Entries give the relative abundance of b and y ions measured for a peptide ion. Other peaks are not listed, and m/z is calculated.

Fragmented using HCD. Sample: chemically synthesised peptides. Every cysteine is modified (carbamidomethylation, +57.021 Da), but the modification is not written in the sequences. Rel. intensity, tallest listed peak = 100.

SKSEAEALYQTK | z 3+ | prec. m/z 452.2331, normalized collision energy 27
147.113 3 y1
216.134 6 b2
248.160 17 y2
252.127 3 b5(2+)
270.145 6 y4(2+)
316.648 6 b6(2+)
326.687 11 y5(2+)
352.167 4 b7(2+)
362.205 2 y6(2+)
376.219 12 y3
432.209 7 b4
503.246 18 b5
539.282 100 y4
632.289 24 b6
652.366 41 y5
703.326 38 b7
723.404 29 y6
816.410 5 b8
852.446 3 y7

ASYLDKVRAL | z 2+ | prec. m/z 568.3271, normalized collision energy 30
132.102 17 y1
159.076 13 b2
322.140 26 b3
351.219 4 y6(2+)
359.240 17 y3
407.761 26 y7(2+)
435.224 4 b4
458.309 30 y4
467.261 22 b8(2+)
489.293 87 y8(2+)
502.780 13 b9(2+)
532.809 48 y9(2+)
550.251 4 b5
586.404 48 y5
701.430 100 y6
777.414 9 b7
814.515 52 y7
977.578 17 y8

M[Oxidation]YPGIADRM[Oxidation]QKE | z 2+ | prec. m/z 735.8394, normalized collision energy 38
148.060 6 y1
276.155 32 y2
311.106 48 b2
404.214 6 y3
408.159 16 b3
465.180 10 b4
503.753 10 y8(2+)
532.264 16 y9(2+)
551.249 3 y4
580.790 100 y10(2+)
662.322 3 y11(2+)
707.350 26 y5
822.377 19 y6
893.415 48 y7
1006.499 10 y8
1063.520 35 y9
1160.573 84 y10
1323.636 3 y11

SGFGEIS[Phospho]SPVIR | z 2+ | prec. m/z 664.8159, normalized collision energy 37
145.061 18 b2
175.119 96 y1
288.203 24 y2
292.129 31 b3
349.151 20 b4
387.271 10 y3
478.193 19 b5
484.324 100 y4
571.356 81 y5
738.355 27 y6
1037.503 14 y9

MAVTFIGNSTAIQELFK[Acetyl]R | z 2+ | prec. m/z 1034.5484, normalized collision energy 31
175.119 14 y1
203.085 26 b2
302.153 18 b3
345.224 11 y2
403.201 13 b4
492.293 16 y3
550.269 12 b5
605.377 18 y4
663.353 4 b6
734.420 12 y5
862.478 33 y6
975.562 20 y7
1046.599 21 y8
1147.647 21 y9
1234.679 29 y10
1348.722 25 y11
1405.743 100 y12
1518.828 32 y13
1665.896 12 y14

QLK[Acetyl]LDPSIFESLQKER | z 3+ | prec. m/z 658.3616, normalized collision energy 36
175.119 28 y1
242.150 9 b2
304.162 11 y2
380.719 11 y6(2+)
412.255 6 b3
432.257 16 y3
445.241 3 y7(2+)
518.775 16 y8(2+)
560.315 23 y4
575.317 4 y9(2+)
618.833 10 y10(2+)
640.366 4 b5
667.359 62 y11(2+)
673.399 16 y5
724.873 12 y12(2+)
760.431 67 y6
866.467 4 y14(2+)
889.474 63 y7
1036.542 100 y8
1149.626 15 y9
1236.658 17 y10
1333.711 18 y11